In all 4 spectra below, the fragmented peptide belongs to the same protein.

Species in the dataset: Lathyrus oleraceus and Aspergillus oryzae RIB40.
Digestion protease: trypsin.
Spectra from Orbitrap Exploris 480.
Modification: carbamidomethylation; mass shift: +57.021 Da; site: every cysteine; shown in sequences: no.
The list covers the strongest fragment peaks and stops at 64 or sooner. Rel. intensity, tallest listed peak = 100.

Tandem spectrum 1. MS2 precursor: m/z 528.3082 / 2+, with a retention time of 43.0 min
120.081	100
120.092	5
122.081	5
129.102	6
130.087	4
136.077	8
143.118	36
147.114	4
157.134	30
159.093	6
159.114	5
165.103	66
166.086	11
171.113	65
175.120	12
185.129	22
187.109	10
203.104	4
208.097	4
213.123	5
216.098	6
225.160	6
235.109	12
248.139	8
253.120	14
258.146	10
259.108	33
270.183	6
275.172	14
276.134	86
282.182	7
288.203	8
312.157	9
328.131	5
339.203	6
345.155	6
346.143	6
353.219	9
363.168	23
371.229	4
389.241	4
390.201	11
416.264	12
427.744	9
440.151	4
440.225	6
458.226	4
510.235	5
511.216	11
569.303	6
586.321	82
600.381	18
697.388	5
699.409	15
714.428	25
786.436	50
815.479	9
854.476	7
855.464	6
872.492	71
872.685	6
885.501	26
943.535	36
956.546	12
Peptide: VAVSLPVDQK
Match confidence: 99%
Explained peaks:
147.114 → y1
275.172 → y2
390.201 → y3
586.321 → y5
699.409 → y6
786.436 → y7
885.501 → y8
956.546 → y9
171.113 → b2
270.183 → b3
129.102 → y1-H2O
130.087 → y1-NH3
258.146 → y2-NH3
569.303 → y5-NH3
339.203 → b4-H2O
143.118 → a2
312.157 → int PVD
371.229 → int AVSL

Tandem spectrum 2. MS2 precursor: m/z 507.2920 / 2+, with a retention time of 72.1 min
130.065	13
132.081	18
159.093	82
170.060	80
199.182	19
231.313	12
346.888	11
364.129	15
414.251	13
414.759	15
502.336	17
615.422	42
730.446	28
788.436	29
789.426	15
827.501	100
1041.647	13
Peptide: WPDLLLTR
Match confidence: 99%
Explained peaks:
502.336 → y4
615.422 → y5
730.446 → y6
827.501 → y7
414.251 → y7 2+
159.093 → W immonium

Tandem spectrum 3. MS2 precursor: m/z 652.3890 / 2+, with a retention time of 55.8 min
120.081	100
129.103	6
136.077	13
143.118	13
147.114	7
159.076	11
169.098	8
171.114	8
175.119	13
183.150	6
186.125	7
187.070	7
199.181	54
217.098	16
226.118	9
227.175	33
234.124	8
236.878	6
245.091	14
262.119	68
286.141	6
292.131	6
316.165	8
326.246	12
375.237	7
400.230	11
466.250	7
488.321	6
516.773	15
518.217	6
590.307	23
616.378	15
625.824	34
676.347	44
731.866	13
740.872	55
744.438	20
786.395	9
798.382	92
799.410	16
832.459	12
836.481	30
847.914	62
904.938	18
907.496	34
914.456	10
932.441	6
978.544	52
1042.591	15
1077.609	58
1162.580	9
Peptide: LIVAYQQIVTR
Match confidence: 99%
Explained peaks:
175.119 → y1
375.237 → y3
488.321 → y4
616.378 → y5
744.438 → y6
907.496 → y7
978.544 → y8
1077.609 → y9
227.175 → b2
326.246 → b3
199.181 → a2
136.077 → Y immonium

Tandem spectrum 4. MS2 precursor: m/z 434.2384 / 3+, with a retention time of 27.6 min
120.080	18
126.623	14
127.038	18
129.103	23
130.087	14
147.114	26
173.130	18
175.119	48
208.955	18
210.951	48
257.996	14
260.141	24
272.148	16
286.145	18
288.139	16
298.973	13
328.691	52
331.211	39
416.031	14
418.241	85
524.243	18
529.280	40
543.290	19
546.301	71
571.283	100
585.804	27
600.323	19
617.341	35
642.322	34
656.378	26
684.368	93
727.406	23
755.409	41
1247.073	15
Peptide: IDRDALAQSGVR
Match confidence: 99%
Explained peaks:
175.119 → y1
331.211 → y3
418.241 → y4
546.301 → y5
617.341 → y6
571.283 → b5
286.145 → b5 2+
684.368 → b6
755.409 → b7
529.280 → y5-NH3
585.804 → y11-NH3 2+
543.290 → a5
656.378 → a6

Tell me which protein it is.
DNA, SC111 (AO090701000345, Q2U8P5, Aspergillus oryzae).

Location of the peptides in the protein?
VAVSLPVDQK (107-116), WPDLLLTR (248-255), IDRDALAQSGVR (290-301), LIVAYQQIVTR (329-339).

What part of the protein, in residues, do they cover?
41 of 442 amino acid residues (9%).